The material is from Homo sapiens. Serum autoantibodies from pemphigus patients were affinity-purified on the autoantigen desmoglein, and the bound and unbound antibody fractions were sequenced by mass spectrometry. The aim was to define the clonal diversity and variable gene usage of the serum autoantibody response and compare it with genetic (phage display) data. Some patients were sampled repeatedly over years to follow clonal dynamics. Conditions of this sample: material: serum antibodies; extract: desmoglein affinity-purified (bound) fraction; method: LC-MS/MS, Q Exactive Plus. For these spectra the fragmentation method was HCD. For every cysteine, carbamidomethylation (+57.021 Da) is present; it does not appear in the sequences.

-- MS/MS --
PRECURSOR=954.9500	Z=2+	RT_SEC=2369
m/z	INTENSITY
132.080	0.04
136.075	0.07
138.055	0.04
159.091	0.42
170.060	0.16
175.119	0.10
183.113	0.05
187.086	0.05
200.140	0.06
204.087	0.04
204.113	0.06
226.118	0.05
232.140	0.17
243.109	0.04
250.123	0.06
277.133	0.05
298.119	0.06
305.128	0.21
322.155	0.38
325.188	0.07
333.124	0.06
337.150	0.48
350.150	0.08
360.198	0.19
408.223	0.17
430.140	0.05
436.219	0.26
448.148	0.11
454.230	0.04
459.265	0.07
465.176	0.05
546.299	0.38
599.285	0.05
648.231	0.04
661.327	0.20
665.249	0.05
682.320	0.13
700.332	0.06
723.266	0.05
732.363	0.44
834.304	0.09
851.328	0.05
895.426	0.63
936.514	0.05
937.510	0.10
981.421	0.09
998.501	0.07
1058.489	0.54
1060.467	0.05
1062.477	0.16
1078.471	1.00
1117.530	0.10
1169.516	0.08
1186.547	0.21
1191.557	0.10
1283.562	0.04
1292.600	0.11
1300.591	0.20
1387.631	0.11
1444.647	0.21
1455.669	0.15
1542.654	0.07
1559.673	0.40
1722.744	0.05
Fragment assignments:
y1 +R: 175.119
y2 +G: 232.140
b2 +WY: 350.150
b3 +D: 465.176
b6 +GSN: 723.266
a2: 322.155
Imm-Y: 136.075
Imm-W: 159.091
Peptide call: WYDGSNKYYADSVKGR
Chance of being right: 0.90
Competing matches: n/a
Modifications: none
Precursor error: +2.7 ppm
From protein: Immunoglobulin heavy variable 3-33 (IGHV3-33, P01772)
Protein positions: 71-86
Taxon: Homo sapiens
Observed mass: 1907.885 Da